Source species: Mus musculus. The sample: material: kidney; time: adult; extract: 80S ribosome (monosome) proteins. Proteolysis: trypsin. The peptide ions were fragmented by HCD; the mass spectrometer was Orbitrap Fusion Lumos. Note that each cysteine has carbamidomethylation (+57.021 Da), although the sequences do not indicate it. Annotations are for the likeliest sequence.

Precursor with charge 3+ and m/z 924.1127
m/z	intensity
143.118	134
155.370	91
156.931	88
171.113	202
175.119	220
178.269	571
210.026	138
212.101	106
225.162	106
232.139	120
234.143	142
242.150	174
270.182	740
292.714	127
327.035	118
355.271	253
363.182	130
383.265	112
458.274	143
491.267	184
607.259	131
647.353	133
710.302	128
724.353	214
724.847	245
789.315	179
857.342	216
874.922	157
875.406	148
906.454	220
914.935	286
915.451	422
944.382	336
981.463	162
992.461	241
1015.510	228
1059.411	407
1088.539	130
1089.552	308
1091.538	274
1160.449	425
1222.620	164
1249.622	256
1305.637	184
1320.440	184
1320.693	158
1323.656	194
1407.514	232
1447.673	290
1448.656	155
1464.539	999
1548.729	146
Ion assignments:
* 143.12 = a2
* 171.11 = b2
* 234.14 = y2
* 242.15 = b3
* 491.27 = y4
* 647.35 = y6
* 724.35 = y13(2+)
* 981.46 = b10
* 992.46 = y9
* 1091.54 = y10
* 1222.62 = b12
* 1305.64 = b13-18
* 1323.66 = b13
* 1447.67 = y13
* 1548.73 = y14
Candidate: VAAVETEHGSIQTPCVVNCAGVWASK
How sure: 90%
Modifications: only the fixed ones | Monoisotopic mass: 2769.3214 Da | Precursor error: -1.9 ppm | Source protein: Sarcosine dehydrogenase, mitochondrial (Sardh, Q99LB7) | Position in protein: 253-278 | Precursor neutral mass: 2769.316 Da | Order not shown by the fragments: V1-A2, V4-S10, I11-Q12, P14-V16, N18-A20, G21-V22, W23-A24, S25-K26